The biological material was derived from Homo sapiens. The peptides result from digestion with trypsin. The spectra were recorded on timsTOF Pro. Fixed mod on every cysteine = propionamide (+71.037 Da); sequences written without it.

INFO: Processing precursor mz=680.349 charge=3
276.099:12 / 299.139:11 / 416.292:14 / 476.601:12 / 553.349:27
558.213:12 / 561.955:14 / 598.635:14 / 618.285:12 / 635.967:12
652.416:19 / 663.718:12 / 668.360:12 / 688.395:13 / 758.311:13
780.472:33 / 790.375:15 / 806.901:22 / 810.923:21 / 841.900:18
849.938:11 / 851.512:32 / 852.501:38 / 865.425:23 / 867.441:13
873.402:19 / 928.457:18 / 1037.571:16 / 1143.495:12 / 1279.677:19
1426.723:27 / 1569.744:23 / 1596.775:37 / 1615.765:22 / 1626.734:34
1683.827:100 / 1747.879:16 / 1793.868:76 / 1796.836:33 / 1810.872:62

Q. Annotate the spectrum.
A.
mz,ion
1683.827,y15
1793.868,y16-H2O
780.472,y7
851.512,y8
553.349,y5
1426.723,y12
806.901,y14(2+)
652.416,y6
1279.677,y11
1747.879,y16-CH4SO
416.292,y4
276.099,int M(+15.99)Q

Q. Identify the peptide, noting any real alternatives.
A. VQQAGEM(+15.99)QNWAQVHGVLK [almost certain]

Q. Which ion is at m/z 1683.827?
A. That peak, m/z 1683.827, is y15: the last 15 residues (AGEMQNWAQVHGVLK), charge 1+.

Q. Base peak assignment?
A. The peak at m/z 1683.827 belongs to y15, i.e. the last 15 residues (AGEMQNWAQVHGVLK), charge 1+.

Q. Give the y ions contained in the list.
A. y4, y5, y6, y7, y8, y11, y12, y14 and y15.